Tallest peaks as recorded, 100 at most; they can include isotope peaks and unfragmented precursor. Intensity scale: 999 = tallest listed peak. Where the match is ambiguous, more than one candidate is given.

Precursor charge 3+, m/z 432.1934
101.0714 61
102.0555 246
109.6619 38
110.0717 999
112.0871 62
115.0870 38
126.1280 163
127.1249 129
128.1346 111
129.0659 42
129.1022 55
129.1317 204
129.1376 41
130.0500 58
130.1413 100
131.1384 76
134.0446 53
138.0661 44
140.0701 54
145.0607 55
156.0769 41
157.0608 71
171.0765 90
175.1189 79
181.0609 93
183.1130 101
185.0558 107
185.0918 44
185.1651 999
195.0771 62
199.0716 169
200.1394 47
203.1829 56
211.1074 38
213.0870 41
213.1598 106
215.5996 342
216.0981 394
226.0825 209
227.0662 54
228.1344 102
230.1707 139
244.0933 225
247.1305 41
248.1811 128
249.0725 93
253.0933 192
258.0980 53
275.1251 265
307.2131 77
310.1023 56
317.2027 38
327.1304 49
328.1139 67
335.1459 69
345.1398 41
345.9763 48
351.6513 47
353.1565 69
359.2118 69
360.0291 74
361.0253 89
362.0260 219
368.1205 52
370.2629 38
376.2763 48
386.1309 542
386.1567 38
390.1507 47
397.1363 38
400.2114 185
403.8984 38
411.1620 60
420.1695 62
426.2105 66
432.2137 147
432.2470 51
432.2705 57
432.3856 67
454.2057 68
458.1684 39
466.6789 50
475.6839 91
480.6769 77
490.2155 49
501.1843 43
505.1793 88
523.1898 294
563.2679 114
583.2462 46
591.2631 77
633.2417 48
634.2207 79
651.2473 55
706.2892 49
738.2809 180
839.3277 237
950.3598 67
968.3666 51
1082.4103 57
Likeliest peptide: VINETSQHHDD
Probability correct: 0.99
Mods: none
Explained intensity: 45%
Source protein: Vimentin (VIM, P08670)
Protein's organism: Homo sapiens
Neutral mass: 1293.558 Da
Order taken from the database: V1-I2
Fragment annotation: 101.0714 is Imm-Q | 102.0555 is Imm-E | 110.0717 is Imm-H | 134.0446 is y1 | 185.1651 is a2 | 213.1598 is b2 | 249.0725 is y2 | 253.0933 is y4-H2O^2+ | 327.1304 is internal-NET-H2O | 335.1459 is internal-SQH-H2O | 345.1398 is internal-NET | 353.1565 is internal-SQH | 368.1205 is y3-H2O | 386.1309 is y3 | 390.1507 is internal-HHD | 411.1620 is y7-H2O^2+ | 420.1695 is y7^2+ | 454.2057 is internal-TSQH | 475.6839 is y8-H2O^2+ | 490.2155 is internal-SQHH | 505.1793 is y4-H2O | 523.1898 is y4 | 633.2417 is y5-H2O | 634.2207 is y5-NH3 | 651.2473 is y5 | 738.2809 is y6 | 839.3277 is y7 | 950.3598 is y8-H2O | 968.3666 is y8 | 1082.4103 is y9

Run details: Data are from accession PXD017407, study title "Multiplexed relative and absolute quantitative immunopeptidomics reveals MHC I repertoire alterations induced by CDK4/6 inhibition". Taxon: Homo sapiens. Recorded for this sample: strain: SK-MEL-28; material: cultured cells; extract: MHC class I immunoprecipitated peptides. Digestion: none; peptides measured without protease treatment. MS/MS on Q Exactive HF, fragmentation by HCD.